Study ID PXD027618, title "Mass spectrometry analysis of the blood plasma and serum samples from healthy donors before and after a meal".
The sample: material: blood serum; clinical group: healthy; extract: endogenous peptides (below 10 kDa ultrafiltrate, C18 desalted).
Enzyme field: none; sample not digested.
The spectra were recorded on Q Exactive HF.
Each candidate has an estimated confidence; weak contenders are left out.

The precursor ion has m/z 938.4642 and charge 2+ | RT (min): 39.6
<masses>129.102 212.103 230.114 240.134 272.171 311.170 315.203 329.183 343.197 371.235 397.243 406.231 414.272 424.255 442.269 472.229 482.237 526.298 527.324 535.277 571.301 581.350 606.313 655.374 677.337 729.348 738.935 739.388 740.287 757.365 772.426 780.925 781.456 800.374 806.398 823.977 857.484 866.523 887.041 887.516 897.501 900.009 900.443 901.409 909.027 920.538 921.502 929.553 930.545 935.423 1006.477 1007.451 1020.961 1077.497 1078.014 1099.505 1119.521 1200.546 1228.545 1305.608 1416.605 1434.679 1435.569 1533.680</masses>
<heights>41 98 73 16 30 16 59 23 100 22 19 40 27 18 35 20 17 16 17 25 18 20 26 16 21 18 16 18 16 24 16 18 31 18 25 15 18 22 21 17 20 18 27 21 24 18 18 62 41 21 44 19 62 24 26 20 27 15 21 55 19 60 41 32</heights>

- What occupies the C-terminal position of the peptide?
  Serine, symbol S.

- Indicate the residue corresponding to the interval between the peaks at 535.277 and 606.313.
  Here the gap is 71.036, a match for alanine (A) with its residue mass of 71.037.

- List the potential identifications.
  ASALVEGEIAEEAAEKATS
Assignment confidence: 99%
Lower-ranked matches: none close

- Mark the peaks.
  212.103 b_3-H2O; 230.114 b_3; 311.170 int AEK-H2O; 315.203 a_4; 329.183 int AEK; 343.197 b_4; 406.231 y_4; 414.272 a_5; 424.255 b_5-H2O; 442.269 b_5; 535.277 y_5; 571.301 b_6; 606.313 y_6; 677.337 y_7; 757.365 b_8; 806.398 y_8; 935.423 y_9; 1006.477 y_10; 1305.608 y_13; 1434.679 y_14

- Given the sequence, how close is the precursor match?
  The error is +1.6 ppm, given a calculated m/z of 938.4627.